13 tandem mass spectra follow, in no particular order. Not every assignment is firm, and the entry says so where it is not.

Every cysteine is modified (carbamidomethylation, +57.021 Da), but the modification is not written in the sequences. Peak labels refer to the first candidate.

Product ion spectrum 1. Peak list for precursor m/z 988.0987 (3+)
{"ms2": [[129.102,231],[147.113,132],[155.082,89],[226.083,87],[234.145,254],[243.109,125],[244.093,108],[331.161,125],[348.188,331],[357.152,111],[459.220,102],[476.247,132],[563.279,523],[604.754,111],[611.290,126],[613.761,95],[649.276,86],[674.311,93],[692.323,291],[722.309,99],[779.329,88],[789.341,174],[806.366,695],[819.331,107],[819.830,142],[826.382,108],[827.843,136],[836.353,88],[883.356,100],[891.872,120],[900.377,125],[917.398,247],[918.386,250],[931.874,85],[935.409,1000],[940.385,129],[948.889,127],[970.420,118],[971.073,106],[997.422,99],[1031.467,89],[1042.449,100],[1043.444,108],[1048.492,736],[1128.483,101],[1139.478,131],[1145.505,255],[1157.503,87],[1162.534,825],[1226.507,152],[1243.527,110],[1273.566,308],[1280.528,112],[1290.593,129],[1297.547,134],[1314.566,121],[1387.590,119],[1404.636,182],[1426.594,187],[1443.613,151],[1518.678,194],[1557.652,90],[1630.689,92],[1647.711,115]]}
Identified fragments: no ion series assigned
Peptide call: no confident match

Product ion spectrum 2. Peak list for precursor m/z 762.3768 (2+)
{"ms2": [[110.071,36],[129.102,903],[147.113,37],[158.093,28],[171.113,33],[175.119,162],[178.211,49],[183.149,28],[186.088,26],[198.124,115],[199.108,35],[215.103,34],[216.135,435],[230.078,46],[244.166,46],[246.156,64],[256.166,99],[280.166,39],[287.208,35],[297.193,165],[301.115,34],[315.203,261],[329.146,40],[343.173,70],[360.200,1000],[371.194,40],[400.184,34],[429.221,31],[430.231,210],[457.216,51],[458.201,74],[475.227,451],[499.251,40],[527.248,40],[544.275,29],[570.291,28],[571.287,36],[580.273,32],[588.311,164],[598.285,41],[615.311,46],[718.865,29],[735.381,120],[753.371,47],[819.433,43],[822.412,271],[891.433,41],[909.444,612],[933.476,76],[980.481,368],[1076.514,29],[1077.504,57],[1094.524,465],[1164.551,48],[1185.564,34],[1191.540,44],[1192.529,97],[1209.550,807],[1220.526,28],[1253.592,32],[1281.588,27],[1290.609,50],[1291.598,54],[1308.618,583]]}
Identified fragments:
- y1-NH3, 158.09
- y1, 175.12
- NA internal, 186.09
- b2-H2O, 198.12
- b2-NH3, 199.11
- VD internal, 215.10
- b2, 216.14
- DN internal, 230.08
- y2, 246.16
- a3, 287.21
- b3-H2O, 297.19
- DNA internal, 301.12
- b3, 315.20
- VDN internal, 329.15
- y3-NH3, 343.17
- y3, 360.20
- VDNA internal, 400.18
- b4, 430.23
- y4-H2O, 457.22
- y4-NH3, 458.20
- y4, 475.23
- b5-NH3, 527.25
- b5, 544.28
- y5-NH3, 571.29
- y5, 588.31
- b6-NH3, 598.29
- b6, 615.31
- y13²⁺, 718.87
- y6, 735.38
- parent-H2O²⁺, 753.37
- y7, 822.41
- y8-H2O, 891.43
- y8, 909.44
- y9, 980.48
- y10-H2O, 1076.51
- y10-NH3, 1077.50
- y10, 1094.52
- b11, 1164.55
- y11-H2O, 1191.54
- y11-NH3, 1192.53
- y11, 1209.55
- y12-H2O, 1290.61
- y12-NH3, 1291.60
- y12, 1308.62
Peptide call: SKVDNASSFLN(+0.98)NAR, 99%
Elemental formula: C63H102N20O24
Intensity explained: 82%

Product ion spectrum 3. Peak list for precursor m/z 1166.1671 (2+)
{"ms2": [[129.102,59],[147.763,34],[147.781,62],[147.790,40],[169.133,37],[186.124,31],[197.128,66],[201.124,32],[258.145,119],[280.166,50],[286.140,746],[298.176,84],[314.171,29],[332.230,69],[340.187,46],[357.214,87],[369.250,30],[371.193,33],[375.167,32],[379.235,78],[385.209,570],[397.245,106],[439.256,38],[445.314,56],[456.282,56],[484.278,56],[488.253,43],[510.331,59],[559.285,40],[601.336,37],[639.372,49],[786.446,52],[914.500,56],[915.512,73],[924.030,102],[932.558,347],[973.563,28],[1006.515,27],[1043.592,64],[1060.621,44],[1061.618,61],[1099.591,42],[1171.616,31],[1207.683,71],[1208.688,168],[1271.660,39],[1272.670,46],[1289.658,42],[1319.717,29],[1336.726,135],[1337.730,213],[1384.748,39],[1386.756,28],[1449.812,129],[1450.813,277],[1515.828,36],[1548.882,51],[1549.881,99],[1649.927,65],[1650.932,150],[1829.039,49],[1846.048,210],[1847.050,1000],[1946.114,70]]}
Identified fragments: no ion series assigned
Peptide call: unassigned

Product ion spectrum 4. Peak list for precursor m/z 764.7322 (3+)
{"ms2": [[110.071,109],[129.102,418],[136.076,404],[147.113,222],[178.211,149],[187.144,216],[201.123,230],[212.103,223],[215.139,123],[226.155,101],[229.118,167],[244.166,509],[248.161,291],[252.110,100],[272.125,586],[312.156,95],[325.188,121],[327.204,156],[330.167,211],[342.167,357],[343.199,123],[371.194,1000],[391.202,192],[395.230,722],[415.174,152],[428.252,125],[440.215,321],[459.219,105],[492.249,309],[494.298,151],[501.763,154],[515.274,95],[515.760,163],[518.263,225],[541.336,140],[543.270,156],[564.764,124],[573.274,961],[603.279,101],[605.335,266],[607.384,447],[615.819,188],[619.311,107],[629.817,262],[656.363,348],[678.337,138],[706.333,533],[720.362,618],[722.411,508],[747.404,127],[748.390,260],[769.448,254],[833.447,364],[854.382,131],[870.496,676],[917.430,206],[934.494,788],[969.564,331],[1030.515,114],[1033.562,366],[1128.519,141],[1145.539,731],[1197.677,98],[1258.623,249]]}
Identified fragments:
- immonium H, 110.07
- y1-H2O, 129.10
- immonium Y, 136.08
- y1, 147.11
- TL-CO internal, 187.14
- VT internal, 201.12
- PN internal, 212.10
- TL internal, 215.14
- y2-H2O, 226.16
- ID internal, 229.12
- y2, 244.17
- NH internal, 252.11
- TLD-H2O internal, 312.16
- PNI internal, 325.19
- y3-CH4SO, 327.20
- TLD internal, 330.17
- y3, 391.20
- NHY internal, 415.17
- y4-CH4SO, 428.25
- PNID internal, 440.22
- b7²⁺, 459.22
- y4, 492.25
- a4, 515.27
- b8²⁺, 515.76
- y5-CH4SO, 541.34
- b4, 543.27
- b9-NH3²⁺, 564.76
- b9²⁺, 573.27
- y5, 605.34
- b10²⁺, 629.82
- y6-CH4SO, 656.36
- a5, 678.34
- b5, 706.33
- y6, 720.36
- y7-CH4SO, 769.45
- y7, 833.45
- y8-CH4SO, 870.50
- b7, 917.43
- y8, 934.49
- y9-CH4SO, 969.56
- b8, 1030.52
- y9, 1033.56
- b9-NH3, 1128.52
- b9, 1145.54
- y11-CH4SO, 1197.68
- b10, 1258.62
Peptide call: YKNHYPNIDIVTLDITM(+15.99)PK selected as M+1, 99%
Elemental formula: C104H163N25O31S
Intensity explained: 69%

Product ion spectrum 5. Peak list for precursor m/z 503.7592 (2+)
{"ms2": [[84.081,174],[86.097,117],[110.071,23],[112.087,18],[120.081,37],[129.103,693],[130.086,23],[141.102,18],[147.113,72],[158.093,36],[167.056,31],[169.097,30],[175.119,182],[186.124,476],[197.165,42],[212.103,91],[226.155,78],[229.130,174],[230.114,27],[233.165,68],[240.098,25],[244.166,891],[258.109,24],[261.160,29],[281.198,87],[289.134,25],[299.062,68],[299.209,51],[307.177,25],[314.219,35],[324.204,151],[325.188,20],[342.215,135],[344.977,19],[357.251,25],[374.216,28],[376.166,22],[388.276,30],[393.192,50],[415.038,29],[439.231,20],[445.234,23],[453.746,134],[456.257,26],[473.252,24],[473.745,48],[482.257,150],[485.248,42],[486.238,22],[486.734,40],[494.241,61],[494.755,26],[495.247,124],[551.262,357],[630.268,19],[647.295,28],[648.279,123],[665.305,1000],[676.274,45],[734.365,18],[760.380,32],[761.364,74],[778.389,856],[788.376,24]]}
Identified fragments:
- immonium K-NH3, 84.08
- immonium L/I, 86.10
- immonium R-NH3, 112.09
- y1-NH3, 158.09
- y1, 175.12
- y2-NH3, 289.13
- y3-NH3, 376.17
- y3, 393.19
- y8-NH3²⁺, 445.23
- y8²⁺, 453.75
- y4, 494.24
- y5, 551.26
- y6-H2O, 647.30
- y6-NH3, 648.28
- y6, 665.31
- y7-H2O, 760.38
- y7-NH3, 761.36
- y7, 778.39
Peptide call: (+42.01)-GKLNGTSMR selected as M+1, 90%
Elemental formula: C40H72N14O14S
Intensity explained: 44%

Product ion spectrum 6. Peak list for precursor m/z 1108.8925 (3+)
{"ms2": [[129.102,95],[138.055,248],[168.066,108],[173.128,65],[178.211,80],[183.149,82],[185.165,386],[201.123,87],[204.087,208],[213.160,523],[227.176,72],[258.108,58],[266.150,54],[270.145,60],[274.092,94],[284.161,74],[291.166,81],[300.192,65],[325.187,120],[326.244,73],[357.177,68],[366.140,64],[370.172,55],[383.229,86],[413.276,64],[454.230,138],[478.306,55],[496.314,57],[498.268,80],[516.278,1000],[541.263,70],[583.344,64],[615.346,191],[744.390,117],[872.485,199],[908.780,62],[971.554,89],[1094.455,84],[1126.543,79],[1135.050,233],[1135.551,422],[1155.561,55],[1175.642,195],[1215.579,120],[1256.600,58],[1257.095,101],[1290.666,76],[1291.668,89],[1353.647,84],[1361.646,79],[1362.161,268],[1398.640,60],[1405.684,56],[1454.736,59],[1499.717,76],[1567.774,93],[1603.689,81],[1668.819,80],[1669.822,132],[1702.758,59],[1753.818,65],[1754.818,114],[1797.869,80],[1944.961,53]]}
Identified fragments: no ion series assigned
Peptide call: not identified

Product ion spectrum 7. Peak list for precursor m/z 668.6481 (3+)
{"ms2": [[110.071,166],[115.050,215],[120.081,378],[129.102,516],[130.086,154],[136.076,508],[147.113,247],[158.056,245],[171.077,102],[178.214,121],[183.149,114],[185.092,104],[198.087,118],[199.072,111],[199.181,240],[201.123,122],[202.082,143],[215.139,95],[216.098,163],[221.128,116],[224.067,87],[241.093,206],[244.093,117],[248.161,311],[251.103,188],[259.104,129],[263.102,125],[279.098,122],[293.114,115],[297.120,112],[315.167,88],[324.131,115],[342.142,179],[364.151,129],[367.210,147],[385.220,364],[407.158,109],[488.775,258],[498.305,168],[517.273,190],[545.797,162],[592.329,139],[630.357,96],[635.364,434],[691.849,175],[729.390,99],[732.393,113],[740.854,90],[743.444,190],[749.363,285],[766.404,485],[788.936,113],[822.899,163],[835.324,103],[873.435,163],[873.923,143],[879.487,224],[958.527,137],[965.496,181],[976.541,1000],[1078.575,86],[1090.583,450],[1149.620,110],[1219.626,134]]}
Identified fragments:
- immonium H, 110.07
- immonium F, 120.08
- y1-H2O, 129.10
- y1-NH3, 130.09
- immonium Y, 136.08
- y1, 147.11
- EN-CO internal, 216.10
- EN internal, 244.09
- y2, 248.16
- DY-CO internal, 251.10
- FD internal, 263.10
- DY internal, 279.10
- YE internal, 293.11
- TFD internal, 364.15
- y3-H2O, 367.21
- y3, 385.22
- YEN internal, 407.16
- y8²⁺, 488.78
- y4, 498.31
- y9²⁺, 545.80
- PLMHI internal, 592.33
- y5, 635.36
- y11²⁺, 691.85
- PLMHIH internal, 729.39
- y12-NH3²⁺, 740.85
- y12²⁺, 749.36
- y6, 766.40
- y13²⁺, 822.90
- y7, 879.49
- y8-H2O, 958.53
- y8, 976.54
- y9, 1090.58
- y10, 1219.63
Peptide call: (+42.01)-N(+0.98)TTFDYENPLMHIHTK, 50% / (+42.01)-NTTFDYENPLMHIHTK selected as M+1, 40%
The 1 Da shift has two readings: isotope or deamidation.

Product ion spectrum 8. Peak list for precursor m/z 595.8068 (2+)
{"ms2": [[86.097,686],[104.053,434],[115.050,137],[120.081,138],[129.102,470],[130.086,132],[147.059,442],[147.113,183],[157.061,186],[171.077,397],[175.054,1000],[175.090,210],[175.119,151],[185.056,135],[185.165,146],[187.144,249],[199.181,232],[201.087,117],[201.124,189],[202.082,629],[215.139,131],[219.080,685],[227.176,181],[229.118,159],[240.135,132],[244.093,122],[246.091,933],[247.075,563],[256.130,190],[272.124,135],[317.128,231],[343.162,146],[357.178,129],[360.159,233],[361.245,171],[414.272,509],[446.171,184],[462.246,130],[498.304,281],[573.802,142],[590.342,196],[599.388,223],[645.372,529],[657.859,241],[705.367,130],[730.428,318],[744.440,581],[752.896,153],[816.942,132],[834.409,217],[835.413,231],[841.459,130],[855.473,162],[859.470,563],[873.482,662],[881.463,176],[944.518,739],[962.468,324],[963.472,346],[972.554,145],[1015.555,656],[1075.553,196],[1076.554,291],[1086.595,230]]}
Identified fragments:
- immonium L/I, 86.10
- immonium M, 104.05
- immonium F, 120.08
- y1-H2O, 129.10
- y1-NH3, 130.09
- y1, 147.11
- AAE internal, 272.12
- y3, 361.25
- y4, 498.30
- y5, 645.37
- y6, 744.44
- y7-H2O, 855.47
- y7, 873.48
- y8, 944.52
- y9, 1015.56
Peptide call: (+42.01)-MAAEVFHTLK selected as M+2, 90%
Elemental formula: C54H85N13O15S
Intensity explained: 31%

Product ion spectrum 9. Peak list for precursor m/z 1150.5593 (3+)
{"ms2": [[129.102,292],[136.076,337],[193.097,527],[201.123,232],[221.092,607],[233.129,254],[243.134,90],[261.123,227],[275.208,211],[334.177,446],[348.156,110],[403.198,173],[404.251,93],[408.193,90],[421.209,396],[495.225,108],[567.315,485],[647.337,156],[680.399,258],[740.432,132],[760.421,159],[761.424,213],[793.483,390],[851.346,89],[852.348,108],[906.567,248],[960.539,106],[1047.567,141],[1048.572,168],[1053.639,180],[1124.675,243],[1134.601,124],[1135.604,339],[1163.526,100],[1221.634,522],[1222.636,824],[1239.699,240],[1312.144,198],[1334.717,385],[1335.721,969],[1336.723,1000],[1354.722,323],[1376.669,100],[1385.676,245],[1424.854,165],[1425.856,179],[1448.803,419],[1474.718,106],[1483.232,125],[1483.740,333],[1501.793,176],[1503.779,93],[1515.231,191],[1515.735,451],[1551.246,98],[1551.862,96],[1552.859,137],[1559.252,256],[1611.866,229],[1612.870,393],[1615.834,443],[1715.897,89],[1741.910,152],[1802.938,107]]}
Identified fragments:
- y1-H2O, 129.10
- immonium Y, 136.08
- a2, 193.10
- LS internal, 201.12
- b2, 221.09
- PY-CO internal, 233.13
- PY internal, 261.12
- y2, 275.21
- b3, 334.18
- SPY internal, 348.16
- b4-H2O, 403.20
- y3, 404.25
- PYF internal, 408.19
- b4, 421.21
- SPYF internal, 495.23
- y4, 567.32
- y5, 680.40
- y6, 793.48
- y7, 906.57
- y8, 1053.64
- y9, 1124.68
- y10, 1239.70
- y11-H2O, 1336.72
- y11, 1354.72
- y25-CH4SO²⁺, 1483.23
- y25-CH4SO²⁺ iso1, 1483.74
- y12, 1501.79
- y25²⁺, 1515.23
- y25²⁺ iso1, 1515.74
- y13, 1615.83
Peptide call: GYLSPYFSTNKENM(+15.99)SVNFDDAFILIYEKK, 99%
Elemental formula: C159H233N35O49S
Intensity explained: 54%

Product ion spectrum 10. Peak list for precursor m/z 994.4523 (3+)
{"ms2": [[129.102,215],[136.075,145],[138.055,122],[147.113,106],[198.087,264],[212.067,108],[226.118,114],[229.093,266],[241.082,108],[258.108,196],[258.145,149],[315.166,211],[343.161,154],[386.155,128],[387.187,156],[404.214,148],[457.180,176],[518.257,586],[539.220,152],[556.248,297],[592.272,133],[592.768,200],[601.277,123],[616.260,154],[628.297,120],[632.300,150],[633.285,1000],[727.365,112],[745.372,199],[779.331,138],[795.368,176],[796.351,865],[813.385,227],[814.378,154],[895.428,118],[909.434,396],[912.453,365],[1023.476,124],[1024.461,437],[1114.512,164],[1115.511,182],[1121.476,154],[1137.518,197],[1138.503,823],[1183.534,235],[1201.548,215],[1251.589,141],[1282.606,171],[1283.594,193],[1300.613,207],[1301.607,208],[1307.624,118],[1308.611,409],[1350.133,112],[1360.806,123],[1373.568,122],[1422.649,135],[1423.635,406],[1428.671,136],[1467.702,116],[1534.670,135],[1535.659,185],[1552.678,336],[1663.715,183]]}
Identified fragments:
- y1-H2O, 129.10
- immonium Y, 136.08
- y1, 147.11
- b2-NH3, 212.07
- b2, 229.09
- QE internal, 258.11
- y2-H2O, 258.15
- SVQ internal, 315.17
- LND internal, 343.16
- y3-NH3, 387.19
- y3, 404.21
- b4, 457.18
- y4, 518.26
- b5-NH3, 539.22
- b5, 556.25
- b11-H2O²⁺, 592.27
- b11-NH3²⁺, 592.77
- b11²⁺, 601.28
- y5-NH3, 616.26
- y5, 633.29
- b7-H2O, 795.37
- y6, 796.35
- b7, 813.39
- b7 iso1, 814.38
- b8-NH3, 895.43
- y7, 909.43
- b8, 912.45
- y8, 1024.46
- b10, 1114.51
- b10 iso1, 1115.51
- y9-NH3, 1121.48
- y9, 1138.50
- b11-H2O, 1183.53
- b11, 1201.55
- y10, 1251.59
- b12-H2O, 1282.61
- b12-NH3, 1283.59
- b12, 1300.61
- b12 iso1, 1301.61
- y11, 1308.61
- y12, 1423.64
- b13, 1428.67
- y13-H2O, 1534.67
- y13-NH3, 1535.66
- y13, 1552.68
- y14-NH3, 1663.72
Peptide call: NNNNVKEVSDSVQEDGLNDLYN(+0.98)NQEK selected as M+1, 85% / NNNNVKEVSDSVQEDGLNDLYNN(+0.98)QEK selected as M+1, 10%
The peaks do not settle the modification site.
Elemental formula: C121H190N36O52
Intensity explained: 83%

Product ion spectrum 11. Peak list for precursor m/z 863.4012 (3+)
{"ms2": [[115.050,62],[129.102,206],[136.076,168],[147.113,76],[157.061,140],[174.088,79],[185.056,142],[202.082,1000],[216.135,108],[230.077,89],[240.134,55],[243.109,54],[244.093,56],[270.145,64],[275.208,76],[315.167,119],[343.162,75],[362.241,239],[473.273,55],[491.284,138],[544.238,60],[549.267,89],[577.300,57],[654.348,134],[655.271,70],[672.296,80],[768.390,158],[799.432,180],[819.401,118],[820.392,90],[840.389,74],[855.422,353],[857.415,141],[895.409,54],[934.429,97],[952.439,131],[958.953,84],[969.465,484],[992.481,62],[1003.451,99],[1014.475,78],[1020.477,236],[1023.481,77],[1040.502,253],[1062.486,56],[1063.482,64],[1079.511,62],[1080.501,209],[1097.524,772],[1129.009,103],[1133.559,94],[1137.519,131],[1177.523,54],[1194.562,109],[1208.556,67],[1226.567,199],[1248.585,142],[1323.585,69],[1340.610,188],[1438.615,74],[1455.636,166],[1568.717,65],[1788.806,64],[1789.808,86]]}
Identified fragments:
- y1-H2O, 129.10
- immonium Y, 136.08
- y1, 147.11
- a2, 174.09
- b2-NH3, 185.06
- b2, 202.08
- SK internal, 216.14
- NN(+0.98) internal, 230.08
- GAN internal, 243.11
- N(+0.98)Q internal, 244.09
- y2, 275.21
- b3, 315.17
- LNN(+0.98) internal, 343.16
- y3, 362.24
- y4-H2O, 473.27
- y4, 491.28
- b5, 544.24
- y10²⁺, 549.27
- y5, 654.35
- b6-NH3, 655.27
- b6, 672.30
- y6, 768.39
- b8-NH3, 840.39
- y7, 855.42
- b8, 857.42
- y8-NH3, 952.44
- y17²⁺, 958.95
- y8, 969.47
- a9, 992.48
- b9-NH3, 1003.45
- y18-NH3²⁺, 1014.48
- b9, 1020.48
- y9-NH3, 1023.48
- y9, 1040.50
- y10-H2O, 1079.51
- y19²⁺, 1080.50
- y10, 1097.52
- y20-NH3²⁺, 1129.01
- b10, 1133.56
- y20²⁺, 1137.52
- y11-H2O, 1208.56
- y11, 1226.57
- b11, 1248.59
- y12-NH3, 1323.59
- y12, 1340.61
- y13-NH3, 1438.62
- y13, 1455.64
- y14, 1568.72
- y16, 1788.81
- y16 iso1, 1789.81
Peptide call: SNLNN(+0.98)QKGYLDNEGANSNYESKK, 70% / SNLN(+0.98)NQKGYLDNEGANSNYESKK, 25%
The peaks do not settle the modification site.

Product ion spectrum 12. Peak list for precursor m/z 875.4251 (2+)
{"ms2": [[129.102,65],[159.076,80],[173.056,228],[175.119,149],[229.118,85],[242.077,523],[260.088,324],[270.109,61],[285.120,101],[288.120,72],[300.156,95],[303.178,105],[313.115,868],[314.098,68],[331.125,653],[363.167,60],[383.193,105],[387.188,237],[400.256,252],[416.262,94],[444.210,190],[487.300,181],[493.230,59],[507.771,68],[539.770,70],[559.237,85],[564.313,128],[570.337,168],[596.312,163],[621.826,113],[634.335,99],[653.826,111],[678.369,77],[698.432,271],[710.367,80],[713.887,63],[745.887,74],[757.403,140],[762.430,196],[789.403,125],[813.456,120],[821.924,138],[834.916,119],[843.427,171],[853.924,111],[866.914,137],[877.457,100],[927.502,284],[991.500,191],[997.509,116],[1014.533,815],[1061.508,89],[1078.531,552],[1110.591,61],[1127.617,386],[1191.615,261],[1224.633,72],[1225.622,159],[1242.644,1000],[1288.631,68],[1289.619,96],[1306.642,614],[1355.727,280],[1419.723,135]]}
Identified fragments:
- y1, 175.12
- AID internal, 300.16
- y2, 303.18
- SAID internal, 387.19
- y3, 416.26
- y4, 487.30
- y9-CH4SO²⁺, 507.77
- y9²⁺, 539.77
- y10-CH4SO²⁺, 564.31
- y5-CH4SO, 570.34
- y10²⁺, 596.31
- y11-CH4SO²⁺, 621.83
- y5, 634.34
- y11²⁺, 653.83
- y12-CH4SO²⁺, 678.37
- y6-CH4SO, 698.43
- y12²⁺, 710.37
- y13-CH4SO²⁺, 713.89
- y13²⁺, 745.89
- y14-CH4SO²⁺, 757.40
- y6, 762.43
- y14²⁺, 789.40
- y7-CH4SO, 813.46
- y7, 877.46
- y8-CH4SO, 927.50
- y8, 991.50
- y9-CH4SO, 1014.53
- y9-NH3, 1061.51
- y9, 1078.53
- y10-CH4SO, 1127.62
- y10, 1191.62
- y11-CH4SO, 1242.64
- y11-H2O, 1288.63
- y11-NH3, 1289.62
- y11, 1306.64
- y12-CH4SO, 1355.73
- y12, 1419.72
Peptide call: (+42.01)-ESAIDLSNDKM(+15.99)ALQR selected as M+1, 99%
Elemental formula: C71H121N21O28S
Intensity explained: 61%

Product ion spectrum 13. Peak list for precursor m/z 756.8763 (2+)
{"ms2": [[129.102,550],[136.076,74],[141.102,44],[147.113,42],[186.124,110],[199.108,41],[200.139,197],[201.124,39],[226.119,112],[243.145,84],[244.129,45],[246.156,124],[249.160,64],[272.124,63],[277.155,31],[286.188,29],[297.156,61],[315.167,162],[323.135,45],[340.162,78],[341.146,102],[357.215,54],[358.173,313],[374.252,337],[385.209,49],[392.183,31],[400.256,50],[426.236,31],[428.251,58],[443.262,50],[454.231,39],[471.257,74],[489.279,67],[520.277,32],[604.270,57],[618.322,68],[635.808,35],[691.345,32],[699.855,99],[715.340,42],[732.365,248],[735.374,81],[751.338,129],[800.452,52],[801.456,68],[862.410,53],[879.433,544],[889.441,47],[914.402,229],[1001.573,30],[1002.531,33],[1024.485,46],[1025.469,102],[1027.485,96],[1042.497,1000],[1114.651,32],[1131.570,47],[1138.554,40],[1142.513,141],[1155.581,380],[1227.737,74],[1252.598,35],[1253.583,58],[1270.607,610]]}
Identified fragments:
- y1-H2O, 129.10
- immonium Y, 136.08
- y1, 147.11
- KD internal, 244.13
- IY-CO internal, 249.16
- IY internal, 277.16
- y2-NH3, 286.19
- KDI internal, 357.22
- y6-NH3²⁺, 358.17
- y3, 374.25
- DIY internal, 392.18
- y4, 489.28
- KDIY internal, 520.28
- y5, 618.32
- y10²⁺, 635.81
- y11-NH3²⁺, 691.35
- y11²⁺, 699.86
- y6-NH3, 715.34
- y6, 732.37
- y7-NH3, 862.41
- y7, 879.43
- y8-H2O, 1024.49
- y8-NH3, 1025.47
- y8, 1042.50
- y9-NH3, 1138.55
- y9, 1155.58
- y10-H2O, 1252.60
- y10-NH3, 1253.58
- y10, 1270.61
Peptide call: (+42.01)-AKDIYFNEDARK selected as M+1, 90%
Elemental formula: C67H102N18O22
Intensity explained: 65%

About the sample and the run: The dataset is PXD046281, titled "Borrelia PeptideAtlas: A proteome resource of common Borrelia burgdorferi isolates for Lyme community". Taxonomy: Borreliella burgdorferi.